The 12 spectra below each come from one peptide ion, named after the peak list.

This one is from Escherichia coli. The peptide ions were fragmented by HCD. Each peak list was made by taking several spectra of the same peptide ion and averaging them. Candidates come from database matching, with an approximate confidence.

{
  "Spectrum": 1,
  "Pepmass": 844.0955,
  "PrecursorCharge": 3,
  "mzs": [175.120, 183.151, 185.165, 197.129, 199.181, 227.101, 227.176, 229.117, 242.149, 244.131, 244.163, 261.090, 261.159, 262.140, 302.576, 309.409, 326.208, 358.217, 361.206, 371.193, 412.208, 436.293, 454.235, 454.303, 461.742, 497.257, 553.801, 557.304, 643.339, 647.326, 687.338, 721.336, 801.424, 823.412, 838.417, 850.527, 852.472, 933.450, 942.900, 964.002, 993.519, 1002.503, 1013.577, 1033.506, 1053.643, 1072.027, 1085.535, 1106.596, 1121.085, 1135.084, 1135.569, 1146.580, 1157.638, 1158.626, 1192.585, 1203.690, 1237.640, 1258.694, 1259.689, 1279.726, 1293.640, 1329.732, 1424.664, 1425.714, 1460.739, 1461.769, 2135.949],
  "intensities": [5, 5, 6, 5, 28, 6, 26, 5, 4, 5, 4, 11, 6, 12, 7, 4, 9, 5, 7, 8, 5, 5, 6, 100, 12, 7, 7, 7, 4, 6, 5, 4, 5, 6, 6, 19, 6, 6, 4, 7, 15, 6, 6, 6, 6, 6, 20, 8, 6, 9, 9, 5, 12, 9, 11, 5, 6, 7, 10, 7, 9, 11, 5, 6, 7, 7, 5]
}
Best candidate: E(pyro)LREQANVALMFLTGRDNEVDK (99%)
Modifications: cyclisation to pyroglutamate on E1; Monoisotopic mass: 2529.2646 Da; Source protein: Aerobic respiration control protein ArcA (arcA, P0A9Q1); Residues the ladder does not order: E1-N7, T14-D17, N18-E19
Marked peaks: y2 at 262.140, y3 at 361.206, y9 at 1033.506, y10 at 1146.580, y11 at 1293.640, y11++ at 647.326, y12 at 1424.664, b7 at 823.412, b7++ at 412.208, b8++ at 461.742, b9 at 993.519, b9++ at 497.257, b10 at 1106.596, b10++ at 553.801, b11 at 1237.640, b17++ at 964.002, b19++ at 1085.535, b20++ at 1135.084, b21++ at 1192.585, y2-H2O at 244.131, y18-NH3++ at 1002.503, a2 at 197.129, precursor-NH3+++ at 838.417, b20++ iso1 at 1135.569

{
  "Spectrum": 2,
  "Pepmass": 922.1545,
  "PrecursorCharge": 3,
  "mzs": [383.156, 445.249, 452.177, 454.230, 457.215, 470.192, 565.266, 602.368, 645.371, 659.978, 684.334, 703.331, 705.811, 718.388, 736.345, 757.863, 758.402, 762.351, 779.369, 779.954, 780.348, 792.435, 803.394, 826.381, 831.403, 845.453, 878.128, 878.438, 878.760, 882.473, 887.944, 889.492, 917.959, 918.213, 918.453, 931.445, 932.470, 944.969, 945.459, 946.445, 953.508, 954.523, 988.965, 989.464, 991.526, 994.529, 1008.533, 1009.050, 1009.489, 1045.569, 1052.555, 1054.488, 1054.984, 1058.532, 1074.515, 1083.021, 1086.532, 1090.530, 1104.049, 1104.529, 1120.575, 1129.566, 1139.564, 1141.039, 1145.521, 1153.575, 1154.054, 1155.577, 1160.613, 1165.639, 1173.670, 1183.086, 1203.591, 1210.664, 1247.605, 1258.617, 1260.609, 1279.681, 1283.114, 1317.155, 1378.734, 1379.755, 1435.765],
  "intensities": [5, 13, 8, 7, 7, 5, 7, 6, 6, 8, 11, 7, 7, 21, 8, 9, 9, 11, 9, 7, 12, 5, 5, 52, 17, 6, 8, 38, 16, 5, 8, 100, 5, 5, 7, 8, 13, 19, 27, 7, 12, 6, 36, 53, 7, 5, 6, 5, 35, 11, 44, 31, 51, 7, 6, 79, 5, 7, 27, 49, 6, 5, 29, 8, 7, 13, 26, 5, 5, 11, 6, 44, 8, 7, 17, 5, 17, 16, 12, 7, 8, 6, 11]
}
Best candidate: E(pyro)EHQILPIDMVVVNLYPFAQTVAR (90%)
Modifications: cyclisation to pyroglutamate on E1; Monoisotopic mass: 2763.4418 Da; Residues the ladder does not order: E1-V13, A19-R24
Marked peaks: y6 at 645.371, y7 at 792.435, y8 at 889.492, y8++ at 445.249, y9 at 1052.555, y10 at 1165.639, y11 at 1279.681, y18-NH3++ at 1008.533, y18-NH3++ iso1 at 1009.050

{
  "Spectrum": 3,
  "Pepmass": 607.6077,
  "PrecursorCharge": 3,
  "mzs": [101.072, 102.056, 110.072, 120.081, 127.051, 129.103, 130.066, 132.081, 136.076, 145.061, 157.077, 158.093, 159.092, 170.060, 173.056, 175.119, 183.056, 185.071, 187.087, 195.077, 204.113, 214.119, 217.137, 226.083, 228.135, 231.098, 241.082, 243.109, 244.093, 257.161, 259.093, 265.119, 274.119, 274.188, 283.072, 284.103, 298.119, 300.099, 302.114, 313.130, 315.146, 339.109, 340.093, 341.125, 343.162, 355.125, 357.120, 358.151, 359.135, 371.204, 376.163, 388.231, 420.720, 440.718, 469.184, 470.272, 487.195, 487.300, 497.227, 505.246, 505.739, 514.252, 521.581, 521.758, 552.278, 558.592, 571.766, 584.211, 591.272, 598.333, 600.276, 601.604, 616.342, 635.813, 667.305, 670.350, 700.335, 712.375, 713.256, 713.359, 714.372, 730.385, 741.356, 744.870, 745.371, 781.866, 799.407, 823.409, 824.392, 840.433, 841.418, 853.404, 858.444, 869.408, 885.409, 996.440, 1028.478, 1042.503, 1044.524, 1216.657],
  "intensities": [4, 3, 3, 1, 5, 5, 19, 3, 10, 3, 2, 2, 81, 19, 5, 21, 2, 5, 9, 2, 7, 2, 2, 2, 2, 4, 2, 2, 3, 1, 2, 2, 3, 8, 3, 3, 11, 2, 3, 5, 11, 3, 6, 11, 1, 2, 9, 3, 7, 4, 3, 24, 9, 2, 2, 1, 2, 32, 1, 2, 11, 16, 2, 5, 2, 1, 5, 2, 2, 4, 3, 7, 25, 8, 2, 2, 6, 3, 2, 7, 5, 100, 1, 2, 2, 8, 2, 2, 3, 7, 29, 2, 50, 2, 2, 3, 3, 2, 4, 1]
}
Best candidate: EEYEKDFGRDFTER (99%)
Modifications: none; Monoisotopic mass: 1819.8013 Da; Source protein: Threonine/serine transporter TdcC (tdcC, P0AAD8); Residues the ladder does not order: F11-E13
Marked peaks: y1 at 175.119, y4 at 552.278, y5 at 667.305, y6 at 823.409, y7++ at 440.718, y8++ at 514.252, y9++ at 571.766, y10++ at 635.813, y11++ at 700.335, y12++ at 781.866, y12+++ at 521.581, b2 at 259.093, y1-NH3 at 158.093, y8-H2O++ at 505.246, y8-NH3++ at 505.739, b2-H2O at 241.082, a1 at 102.056, a2 at 231.098, precursor-H2O+++ at 601.604, immonium F at 120.081, immonium Y at 136.076

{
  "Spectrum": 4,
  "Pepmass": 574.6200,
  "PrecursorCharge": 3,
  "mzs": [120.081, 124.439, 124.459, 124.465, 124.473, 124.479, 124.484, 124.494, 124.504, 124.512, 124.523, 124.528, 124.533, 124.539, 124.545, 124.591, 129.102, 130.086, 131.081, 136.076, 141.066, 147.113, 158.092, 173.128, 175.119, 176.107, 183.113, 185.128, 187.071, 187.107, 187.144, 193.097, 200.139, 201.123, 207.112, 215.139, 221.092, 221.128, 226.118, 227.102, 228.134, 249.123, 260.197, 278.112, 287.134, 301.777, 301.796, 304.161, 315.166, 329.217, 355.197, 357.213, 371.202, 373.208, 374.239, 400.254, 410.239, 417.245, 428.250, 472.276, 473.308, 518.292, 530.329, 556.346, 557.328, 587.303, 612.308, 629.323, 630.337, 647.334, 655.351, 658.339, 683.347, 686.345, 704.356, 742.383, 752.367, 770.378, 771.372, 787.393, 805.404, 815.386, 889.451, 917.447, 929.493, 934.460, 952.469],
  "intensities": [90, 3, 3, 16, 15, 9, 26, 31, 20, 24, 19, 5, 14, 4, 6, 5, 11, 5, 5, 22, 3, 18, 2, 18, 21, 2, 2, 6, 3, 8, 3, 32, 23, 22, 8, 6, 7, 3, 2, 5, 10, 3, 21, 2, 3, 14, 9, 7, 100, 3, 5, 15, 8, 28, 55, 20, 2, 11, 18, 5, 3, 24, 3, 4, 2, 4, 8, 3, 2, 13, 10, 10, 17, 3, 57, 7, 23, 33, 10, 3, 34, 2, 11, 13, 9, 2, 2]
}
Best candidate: DVRPSGASFTGETIER (99%)
Modifications: none; Monoisotopic mass: 1720.8380 Da; Source protein: Uncharacterized protein YidR (yidR, P31455); Residues the ladder does not order: D1-R3, P4-G6
Marked peaks: y1 at 175.119, y2 at 304.161, y3 at 417.245, y4 at 518.292, y5 at 647.334, y6 at 704.356, y7 at 805.404, y8 at 952.469, b3 at 371.202, b6 at 612.308, b7 at 683.347, b8 at 770.378, b9 at 917.447, y1-NH3 at 158.092, y2-NH3 at 287.134, y5-H2O at 629.323, y5-H2O++ at 315.166, y6-H2O at 686.345, y7-H2O at 787.393, y8-H2O at 934.460, b4-NH3++ at 226.118, b8-H2O at 752.367, a2 at 187.107, a7 at 655.351, a8 at 742.383, a9 at 889.451, GE internal at 187.071, TI-CO internal at 187.144, TI internal at 215.139, FT-CO internal at 221.128, FT internal at 249.123, immonium F at 120.081, b8 iso1 at 771.372

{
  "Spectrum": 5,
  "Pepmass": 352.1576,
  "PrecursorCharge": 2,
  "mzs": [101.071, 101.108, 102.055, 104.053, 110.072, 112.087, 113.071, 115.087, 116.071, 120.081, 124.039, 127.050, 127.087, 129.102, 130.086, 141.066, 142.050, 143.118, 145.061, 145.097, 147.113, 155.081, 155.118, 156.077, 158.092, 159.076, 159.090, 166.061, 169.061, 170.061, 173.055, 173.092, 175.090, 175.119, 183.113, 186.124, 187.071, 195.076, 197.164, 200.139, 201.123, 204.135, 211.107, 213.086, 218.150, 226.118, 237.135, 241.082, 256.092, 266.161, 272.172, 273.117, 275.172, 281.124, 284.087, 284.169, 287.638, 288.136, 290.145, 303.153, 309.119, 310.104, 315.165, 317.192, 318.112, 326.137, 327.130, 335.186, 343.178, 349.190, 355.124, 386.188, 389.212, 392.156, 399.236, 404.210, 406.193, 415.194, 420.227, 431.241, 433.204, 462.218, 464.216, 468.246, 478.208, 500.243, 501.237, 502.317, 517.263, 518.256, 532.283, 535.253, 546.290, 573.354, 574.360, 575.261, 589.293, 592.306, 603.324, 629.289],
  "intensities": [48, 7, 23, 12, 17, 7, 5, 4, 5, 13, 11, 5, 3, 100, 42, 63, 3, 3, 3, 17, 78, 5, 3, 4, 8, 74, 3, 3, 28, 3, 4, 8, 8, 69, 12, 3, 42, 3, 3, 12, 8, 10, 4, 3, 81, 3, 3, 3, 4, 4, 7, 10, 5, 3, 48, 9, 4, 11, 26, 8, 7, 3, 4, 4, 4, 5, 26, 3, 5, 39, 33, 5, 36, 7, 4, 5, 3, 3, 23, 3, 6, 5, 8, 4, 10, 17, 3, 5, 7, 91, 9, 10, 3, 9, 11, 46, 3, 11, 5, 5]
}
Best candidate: E(pyro)GDAMAK (99%)
Modifications: cyclisation to pyroglutamate on E1; Monoisotopic mass: 702.3007 Da; Source protein: Succinate dehydrogenase flavoprotein subunit (sdhA, P0AC41); Residues the ladder does not order: E1-G2
Marked peaks: y1 at 147.113, y2 at 218.150, y3 at 349.190, y4 at 420.227, y5 at 535.253, b2 at 169.061, b3 at 284.087, b4 at 355.124, y1-H2O at 129.102, y1-NH3 at 130.086, y2-H2O at 200.139, y2-NH3 at 201.123, y6-H2O++ at 287.638, a2 at 141.066, a3 at 256.092, a4 at 327.130, DAM internal at 318.112, immonium K at 101.108, immonium M at 104.053, b2 iso1 at 170.061

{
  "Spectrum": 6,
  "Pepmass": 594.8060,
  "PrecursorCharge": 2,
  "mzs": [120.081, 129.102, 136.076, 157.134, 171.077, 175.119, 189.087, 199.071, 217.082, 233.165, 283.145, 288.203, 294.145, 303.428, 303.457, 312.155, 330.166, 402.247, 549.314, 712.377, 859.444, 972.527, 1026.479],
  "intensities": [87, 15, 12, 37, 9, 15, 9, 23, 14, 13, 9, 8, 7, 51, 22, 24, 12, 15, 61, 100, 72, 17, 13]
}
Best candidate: ESLFYFNLR (99%)
Modifications: none; Monoisotopic mass: 1187.5975 Da; Residues the ladder does not order: E1-S2
Marked peaks: y1 at 175.119, y2 at 288.203, y3 at 402.247, y4 at 549.314, y5 at 712.377, y6 at 859.444, y7 at 972.527, b2 at 217.082, b3 at 330.166, b2-H2O at 199.071, b3-H2O at 312.155, a2 at 189.087, immonium F at 120.081, immonium Y at 136.076

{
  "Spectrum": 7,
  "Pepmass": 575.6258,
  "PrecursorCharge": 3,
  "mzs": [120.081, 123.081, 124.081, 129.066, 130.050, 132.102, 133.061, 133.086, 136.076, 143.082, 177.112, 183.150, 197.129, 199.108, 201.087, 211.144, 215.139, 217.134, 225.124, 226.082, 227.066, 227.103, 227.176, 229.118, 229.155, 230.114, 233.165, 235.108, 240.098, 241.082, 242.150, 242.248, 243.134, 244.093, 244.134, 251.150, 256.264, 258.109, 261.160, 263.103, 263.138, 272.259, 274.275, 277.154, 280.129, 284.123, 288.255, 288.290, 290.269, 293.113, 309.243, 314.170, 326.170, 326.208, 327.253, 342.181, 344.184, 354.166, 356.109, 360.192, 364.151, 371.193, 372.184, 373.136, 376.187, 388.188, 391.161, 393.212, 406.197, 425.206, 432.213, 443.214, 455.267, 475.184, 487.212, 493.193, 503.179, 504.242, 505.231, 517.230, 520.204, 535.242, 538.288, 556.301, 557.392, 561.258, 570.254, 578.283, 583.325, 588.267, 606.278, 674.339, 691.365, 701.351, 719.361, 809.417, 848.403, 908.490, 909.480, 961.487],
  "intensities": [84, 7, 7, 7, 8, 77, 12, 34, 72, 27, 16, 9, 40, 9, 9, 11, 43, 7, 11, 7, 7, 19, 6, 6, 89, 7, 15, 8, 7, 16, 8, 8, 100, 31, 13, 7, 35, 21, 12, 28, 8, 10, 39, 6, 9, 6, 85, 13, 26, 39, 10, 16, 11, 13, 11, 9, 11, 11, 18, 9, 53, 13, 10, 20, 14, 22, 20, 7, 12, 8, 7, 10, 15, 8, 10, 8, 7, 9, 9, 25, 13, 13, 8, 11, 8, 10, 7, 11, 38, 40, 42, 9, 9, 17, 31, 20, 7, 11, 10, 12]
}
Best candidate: ELYEAILELFDQEL (99%)
Modifications: none; Monoisotopic mass: 1723.8556 Da; Residues the ladder does not order: E1-L2, L7-E8, L9-E13
Marked peaks: y1 at 132.102, b2 at 243.134, b3 at 406.197, b4 at 535.242, b5 at 606.278, b6 at 719.361, b8 at 961.487, y3-H2O at 371.193, b2-H2O at 225.124, b3-H2O at 388.188, b4-H2O at 517.230, b5-H2O at 588.267, b6-H2O at 701.351, a2 at 215.139, a5 at 578.283, a6 at 691.365, EAI internal at 314.170, YEA internal at 364.151, DQE internal at 373.136, LFD internal at 376.187, FDQ internal at 391.161, LFDQ internal at 504.242, ELFD internal at 505.231, FDQE internal at 520.204, immonium F at 120.081, immonium Y at 136.076, b2 iso1 at 244.134

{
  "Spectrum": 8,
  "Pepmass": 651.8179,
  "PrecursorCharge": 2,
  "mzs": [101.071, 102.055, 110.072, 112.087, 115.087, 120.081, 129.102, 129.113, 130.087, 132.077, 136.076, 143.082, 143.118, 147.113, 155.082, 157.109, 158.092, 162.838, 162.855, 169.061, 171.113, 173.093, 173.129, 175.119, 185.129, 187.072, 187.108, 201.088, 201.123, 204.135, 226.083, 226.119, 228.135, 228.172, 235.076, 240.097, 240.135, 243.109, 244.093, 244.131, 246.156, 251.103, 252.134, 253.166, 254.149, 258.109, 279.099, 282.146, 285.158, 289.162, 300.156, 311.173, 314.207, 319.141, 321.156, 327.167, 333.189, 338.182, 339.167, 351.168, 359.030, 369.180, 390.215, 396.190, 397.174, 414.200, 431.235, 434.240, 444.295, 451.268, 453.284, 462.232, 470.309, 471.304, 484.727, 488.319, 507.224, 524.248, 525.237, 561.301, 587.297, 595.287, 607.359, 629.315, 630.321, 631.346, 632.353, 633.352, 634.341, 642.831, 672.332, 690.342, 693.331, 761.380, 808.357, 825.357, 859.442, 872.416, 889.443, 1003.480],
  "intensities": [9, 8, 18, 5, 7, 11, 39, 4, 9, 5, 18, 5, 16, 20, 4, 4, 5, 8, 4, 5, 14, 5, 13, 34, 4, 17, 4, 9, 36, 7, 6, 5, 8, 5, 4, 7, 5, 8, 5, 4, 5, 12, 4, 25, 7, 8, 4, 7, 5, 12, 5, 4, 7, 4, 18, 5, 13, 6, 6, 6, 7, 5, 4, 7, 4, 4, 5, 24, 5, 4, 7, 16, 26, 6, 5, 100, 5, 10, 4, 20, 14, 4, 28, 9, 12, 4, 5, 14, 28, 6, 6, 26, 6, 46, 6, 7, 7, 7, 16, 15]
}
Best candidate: EGLNQAEVESAR (99%)
Modifications: none; Monoisotopic mass: 1301.6212 Da; Source protein: Magnesium-transporting ATPase, P-type 1 (mgtA, P0ABB8); Residues the ladder does not order: none
Marked peaks: y1 at 175.119, y2 at 246.156, y3 at 333.189, y4 at 462.232, y5 at 561.301, y6 at 690.342, y7 at 761.380, y8 at 889.443, y9 at 1003.480, y11++ at 587.297, b2 at 187.072, b3 at 300.156, b4 at 414.200, y1-H2O at 157.109, y1-NH3 at 158.092, y6-H2O at 672.332, y8-NH3 at 872.416, b2-H2O at 169.061, b3-H2O at 282.146, b4-H2O at 396.190, b4-NH3 at 397.174, b5-H2O at 524.248, b6-H2O at 595.287, a1 at 102.055, GLN internal at 285.158, immonium Q at 101.071, immonium R-NH3 at 112.087, immonium R at 129.113

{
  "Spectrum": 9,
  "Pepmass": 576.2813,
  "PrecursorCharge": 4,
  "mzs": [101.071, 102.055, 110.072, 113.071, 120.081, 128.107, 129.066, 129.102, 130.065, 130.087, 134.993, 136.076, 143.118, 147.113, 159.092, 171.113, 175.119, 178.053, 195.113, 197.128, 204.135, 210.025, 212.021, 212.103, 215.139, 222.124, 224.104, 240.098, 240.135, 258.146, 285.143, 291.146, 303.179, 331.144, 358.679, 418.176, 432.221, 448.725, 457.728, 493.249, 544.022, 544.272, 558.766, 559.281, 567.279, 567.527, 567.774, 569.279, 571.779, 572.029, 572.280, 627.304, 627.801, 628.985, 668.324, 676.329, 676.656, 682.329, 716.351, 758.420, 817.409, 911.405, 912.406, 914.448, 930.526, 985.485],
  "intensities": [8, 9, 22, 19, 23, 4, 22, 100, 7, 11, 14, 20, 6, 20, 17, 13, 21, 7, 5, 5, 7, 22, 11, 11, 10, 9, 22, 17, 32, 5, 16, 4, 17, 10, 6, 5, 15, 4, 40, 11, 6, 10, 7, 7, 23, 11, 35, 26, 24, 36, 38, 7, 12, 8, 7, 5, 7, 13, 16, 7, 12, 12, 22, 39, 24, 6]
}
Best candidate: EKC(cam)GIKWEQGTAPTFHEQR (99%)
Modifications: carbamidomethylation on C3; Monoisotopic mass: 2301.0960 Da; Residues the ladder does not order: G4-Q9, G10-T11, P13-F15
Marked peaks: y1 at 175.119, y2 at 303.179, y3 at 432.221, y4 at 569.279, y4++ at 285.143, y7 at 914.448, y7++ at 457.728, y8 at 985.485, y8++ at 493.249, y10++ at 572.280, y16+++ at 628.985, y17+++ at 682.329, y18++++ at 544.022, b2 at 258.146, b3 at 418.176, y7-H2O++ at 448.725, y11-H2O++ at 627.304, y11-NH3++ at 627.801, b2-H2O at 240.135, a1 at 102.055, precursor-H2O++++ at 571.779, precursor-NH3++++ at 572.029, GI-CO internal at 143.118, GI internal at 171.113, C(cam)GI internal at 331.144, immonium Q at 101.071, immonium H at 110.072, immonium F at 120.081, immonium W at 159.092, y18++++ iso1 at 544.272

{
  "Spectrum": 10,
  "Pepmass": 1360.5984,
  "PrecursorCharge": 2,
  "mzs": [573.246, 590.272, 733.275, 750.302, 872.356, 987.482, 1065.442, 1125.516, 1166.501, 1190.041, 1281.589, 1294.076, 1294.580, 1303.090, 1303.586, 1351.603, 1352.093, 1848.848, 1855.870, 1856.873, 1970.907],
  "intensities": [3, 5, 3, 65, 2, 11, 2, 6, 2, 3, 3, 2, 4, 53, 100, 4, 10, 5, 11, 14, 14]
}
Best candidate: DPEEGGMRPNQMVLTSIDC(cam)PTC(cam)GR (90%)
Modifications: carbamidomethylation on C19 and carbamidomethylation on C22; Monoisotopic mass: 2719.1822 Da; Source protein: DNA topoisomerase 1 (topA, P06612); Residues the ladder does not order: P2-E3, G5-R8, P9-L14, S16-I17, P20-R24
Marked peaks: y5 at 590.272, y6 at 750.302, y9 at 1065.442, y10 at 1166.501, y16 at 1848.848, y20++ at 1125.516, y21++ at 1190.041, y23++ at 1303.090, b8 at 872.356, b17 at 1855.870, b18 at 1970.907, y5-NH3 at 573.246, y6-NH3 at 733.275, y23-H2O++ at 1294.076, y23-NH3++ at 1294.580, precursor-H2O++ at 1351.603, precursor-NH3++ at 1352.093, y23++ iso1 at 1303.586, b17 iso1 at 1856.873

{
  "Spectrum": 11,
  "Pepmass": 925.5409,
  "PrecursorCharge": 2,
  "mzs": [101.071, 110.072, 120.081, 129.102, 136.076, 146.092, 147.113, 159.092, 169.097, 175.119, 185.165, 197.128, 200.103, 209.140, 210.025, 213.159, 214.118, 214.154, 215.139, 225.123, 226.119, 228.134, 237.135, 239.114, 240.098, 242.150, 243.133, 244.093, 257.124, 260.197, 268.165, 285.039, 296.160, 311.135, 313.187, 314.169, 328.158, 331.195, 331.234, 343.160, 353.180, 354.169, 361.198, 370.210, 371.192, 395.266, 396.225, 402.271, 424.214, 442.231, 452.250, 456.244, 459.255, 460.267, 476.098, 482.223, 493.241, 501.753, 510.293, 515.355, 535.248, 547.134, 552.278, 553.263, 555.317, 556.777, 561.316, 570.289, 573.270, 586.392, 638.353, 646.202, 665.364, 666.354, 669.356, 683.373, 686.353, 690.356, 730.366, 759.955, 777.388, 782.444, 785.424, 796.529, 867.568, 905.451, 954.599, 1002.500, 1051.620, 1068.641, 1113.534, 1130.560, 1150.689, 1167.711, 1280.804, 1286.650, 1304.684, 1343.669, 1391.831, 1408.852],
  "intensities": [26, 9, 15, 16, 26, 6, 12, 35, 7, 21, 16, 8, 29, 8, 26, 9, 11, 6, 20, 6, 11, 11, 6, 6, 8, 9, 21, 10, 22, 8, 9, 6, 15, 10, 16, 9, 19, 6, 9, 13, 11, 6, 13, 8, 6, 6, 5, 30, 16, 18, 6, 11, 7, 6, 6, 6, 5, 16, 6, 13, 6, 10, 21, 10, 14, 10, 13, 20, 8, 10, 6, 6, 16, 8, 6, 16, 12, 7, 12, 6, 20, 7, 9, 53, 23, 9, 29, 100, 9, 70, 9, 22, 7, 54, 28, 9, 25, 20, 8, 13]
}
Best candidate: ELAQQLVNSAPLAIAALK (99%)
Modifications: none; Monoisotopic mass: 1849.0673 Da; Source protein: Carnitinyl-CoA dehydratase (caiD, P31551); Residues the ladder does not order: E1-L2, P11-L12
Marked peaks: y1 at 147.113, y2 at 260.197, y3 at 331.234, y4 at 402.271, y5 at 515.355, y6 at 586.392, y8 at 796.529, y9 at 867.568, y10 at 954.599, y11 at 1068.641, y12 at 1167.711, y13 at 1280.804, y14 at 1408.852, b2 at 243.133, b3 at 314.169, b4 at 442.231, b5 at 570.289, b6 at 683.373, b7 at 782.444, y1-H2O at 129.102, y11-NH3 at 1051.620, y12-NH3 at 1150.689, y14-NH3 at 1391.831, y15-H2O++ at 759.955, b2-H2O at 225.123, b3-H2O at 296.160, b4-H2O at 424.214, b5-H2O at 552.278, b5-NH3 at 553.263, b6-H2O at 665.364, a2 at 215.139, LAQ internal at 313.187, AQQ internal at 328.158, QQL internal at 370.210, PLAI internal at 395.266, immonium Q at 101.071

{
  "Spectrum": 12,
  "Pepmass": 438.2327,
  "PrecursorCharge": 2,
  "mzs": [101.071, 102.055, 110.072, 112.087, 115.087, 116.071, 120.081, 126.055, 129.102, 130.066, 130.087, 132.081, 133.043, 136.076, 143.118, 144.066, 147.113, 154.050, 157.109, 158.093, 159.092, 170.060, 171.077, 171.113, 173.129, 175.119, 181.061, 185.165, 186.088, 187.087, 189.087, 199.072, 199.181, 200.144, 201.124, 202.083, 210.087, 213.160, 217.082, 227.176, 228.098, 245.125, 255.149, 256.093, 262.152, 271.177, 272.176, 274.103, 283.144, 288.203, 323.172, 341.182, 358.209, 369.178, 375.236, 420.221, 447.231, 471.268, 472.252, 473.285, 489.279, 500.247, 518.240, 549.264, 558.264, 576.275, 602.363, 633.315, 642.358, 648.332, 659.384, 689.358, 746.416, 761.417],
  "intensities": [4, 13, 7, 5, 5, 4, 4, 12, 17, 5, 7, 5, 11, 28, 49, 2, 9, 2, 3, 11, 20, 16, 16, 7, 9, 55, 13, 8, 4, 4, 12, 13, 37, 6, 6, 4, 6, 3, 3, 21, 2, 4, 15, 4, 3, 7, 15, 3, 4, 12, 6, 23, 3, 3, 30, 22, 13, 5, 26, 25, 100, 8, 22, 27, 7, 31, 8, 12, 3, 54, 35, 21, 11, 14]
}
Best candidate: ESGINSLR (99%)
Modifications: none; Monoisotopic mass: 874.4508 Da; Source protein: Cyclic di-GMP-binding protein (bcsB, P37652); Residues the ladder does not order: none
Marked peaks: y1 at 175.119, y2 at 288.203, y3 at 375.236, y4 at 489.279, y5 at 602.363, y6 at 659.384, y7 at 746.416, b2 at 217.082, b3 at 274.103, y1-H2O at 157.109, y1-NH3 at 158.093, y2-NH3 at 271.177, y3-NH3 at 358.209, y4-H2O at 471.268, y4-NH3 at 472.252, y6-NH3 at 642.358, b2-H2O at 199.072, b3-H2O at 256.093, b4-H2O at 369.178, a1 at 102.055, a2 at 189.087, immonium R-NH3 at 112.087